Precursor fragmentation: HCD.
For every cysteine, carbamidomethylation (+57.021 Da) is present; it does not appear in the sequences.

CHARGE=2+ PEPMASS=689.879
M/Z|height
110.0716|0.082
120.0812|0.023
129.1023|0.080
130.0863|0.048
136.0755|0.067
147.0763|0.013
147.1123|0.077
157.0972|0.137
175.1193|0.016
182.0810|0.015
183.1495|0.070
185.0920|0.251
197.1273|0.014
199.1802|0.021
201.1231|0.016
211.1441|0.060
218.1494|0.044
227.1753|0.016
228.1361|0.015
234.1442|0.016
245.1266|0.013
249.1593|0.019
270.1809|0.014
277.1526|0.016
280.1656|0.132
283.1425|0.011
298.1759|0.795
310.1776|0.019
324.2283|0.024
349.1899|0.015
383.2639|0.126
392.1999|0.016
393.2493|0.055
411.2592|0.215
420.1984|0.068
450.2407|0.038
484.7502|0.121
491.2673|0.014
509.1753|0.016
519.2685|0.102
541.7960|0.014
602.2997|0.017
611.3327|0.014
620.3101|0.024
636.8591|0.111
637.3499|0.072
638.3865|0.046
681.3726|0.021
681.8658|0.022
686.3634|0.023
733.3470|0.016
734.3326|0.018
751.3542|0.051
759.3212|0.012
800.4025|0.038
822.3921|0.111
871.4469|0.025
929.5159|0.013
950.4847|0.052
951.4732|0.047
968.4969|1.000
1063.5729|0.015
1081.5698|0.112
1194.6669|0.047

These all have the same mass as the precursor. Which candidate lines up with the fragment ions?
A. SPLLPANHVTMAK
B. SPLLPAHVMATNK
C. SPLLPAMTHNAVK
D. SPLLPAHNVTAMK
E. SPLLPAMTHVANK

A, sequence SPLLPANHVTMAK. The matched b and y ions number 15 for A, 10 for B, 10 for C, 13 for D and 10 for E.

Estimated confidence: 0.99
Labelled peaks: 147.1123 -> y1 | 218.1494 -> y2 | 349.1899 -> y3 | 450.2407 -> y4 | 686.3634 -> y6 | 800.4025 -> y7 | 871.4469 -> y8 | 968.4969 -> y9 | 484.7502 -> y9++ | 1081.5698 -> y10 | 1194.6669 -> y11 | 185.0920 -> b2 | 298.1759 -> b3 | 411.2592 -> b4 | 929.5159 -> b9 | 129.1023 -> y1-H2O | 130.0863 -> y1-NH3 | 201.1231 -> y2-NH3 | 392.1999 -> y7-NH3++ | 950.4847 -> y9-H2O | 951.4732 -> y9-NH3 | 1063.5729 -> y10-H2O | 637.3499 -> y12-H2O++ | 280.1656 -> b3-H2O | 393.2493 -> b4-H2O | 157.0972 -> a2 | 270.1809 -> a3 | 383.2639 -> a4 | 681.3726 -> p-NH3++ | 183.1495 -> PL-CO internal | 199.1802 -> LL-CO internal | 211.1441 -> PL internal | 227.1753 -> LL internal | 324.2283 -> PLL internal | 420.1984 -> PANH internal | 519.2685 -> PANHV internal | 620.3101 -> PANHVT internal | 110.0716 -> imm. H